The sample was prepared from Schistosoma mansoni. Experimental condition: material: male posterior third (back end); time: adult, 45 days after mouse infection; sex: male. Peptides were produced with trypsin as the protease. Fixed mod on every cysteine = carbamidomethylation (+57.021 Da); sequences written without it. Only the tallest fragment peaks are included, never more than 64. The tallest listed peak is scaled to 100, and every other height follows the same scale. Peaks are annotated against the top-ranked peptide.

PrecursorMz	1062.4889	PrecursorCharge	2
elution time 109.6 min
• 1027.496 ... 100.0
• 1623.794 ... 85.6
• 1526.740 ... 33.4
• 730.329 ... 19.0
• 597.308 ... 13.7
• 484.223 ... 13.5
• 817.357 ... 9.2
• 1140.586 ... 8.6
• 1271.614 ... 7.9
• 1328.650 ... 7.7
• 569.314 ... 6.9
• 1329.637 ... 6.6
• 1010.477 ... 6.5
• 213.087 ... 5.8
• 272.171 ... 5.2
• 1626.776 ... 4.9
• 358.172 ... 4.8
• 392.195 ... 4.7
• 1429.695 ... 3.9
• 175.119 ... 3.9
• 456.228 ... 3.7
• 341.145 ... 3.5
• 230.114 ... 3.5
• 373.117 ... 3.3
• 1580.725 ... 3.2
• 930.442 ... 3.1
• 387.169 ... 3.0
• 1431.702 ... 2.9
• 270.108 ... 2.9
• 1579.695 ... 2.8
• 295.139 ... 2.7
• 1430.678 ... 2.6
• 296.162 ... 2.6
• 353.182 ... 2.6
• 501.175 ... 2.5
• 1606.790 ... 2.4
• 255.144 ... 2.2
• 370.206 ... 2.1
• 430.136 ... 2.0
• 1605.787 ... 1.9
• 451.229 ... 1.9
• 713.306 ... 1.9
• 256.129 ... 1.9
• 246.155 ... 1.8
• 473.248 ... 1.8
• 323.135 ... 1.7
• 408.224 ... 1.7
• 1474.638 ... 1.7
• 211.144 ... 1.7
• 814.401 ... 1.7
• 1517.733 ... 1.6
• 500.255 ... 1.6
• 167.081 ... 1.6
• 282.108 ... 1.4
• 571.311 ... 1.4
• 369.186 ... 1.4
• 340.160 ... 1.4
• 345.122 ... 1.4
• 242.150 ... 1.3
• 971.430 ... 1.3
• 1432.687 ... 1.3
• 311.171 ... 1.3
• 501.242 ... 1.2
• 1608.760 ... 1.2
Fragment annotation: y1 = 175.119, y2 = 272.171, y4 = 473.248, y6 = 730.329, y7 = 817.357, y8 = 930.442, y9 = 1027.496, y10 = 1140.586, y11 = 1271.614, y12 = 1328.650, y13 = 1429.695, y14 = 1526.740, y15 = 1623.794, b4 = 341.145, b5 = 501.175, y2-17 = 255.144, y3-17 = 369.186, y6-17 = 713.306, y9-17 = 1010.477, y15-18 = 1605.787, b4-18 = 323.135, internal IP = 211.144, internal PD = 213.087, internal PTG = 256.129, internal GPD = 270.108, internal PPT = 296.162, internal SPC = 345.122, internal PPTG = 353.182, internal PDC = 373.117, internal PTGM = 387.169, internal GPDC = 430.136, internal PPTGM = 484.223, internal PTGMI = 500.255, internal PPTGMI = 597.308, y15-18 M+1 = 1606.790
ID: AGPDCPPTGMIPLSPCSNPR (99%)
Molecular formula: C88H142N26O29S3
Calculated monoisotopic mass: 2122.9598 Da
Mass error: +1.6 ppm
Matched intensity: 83%
Order not shown by the fragments: A1-D4, P15-C16, S17-N18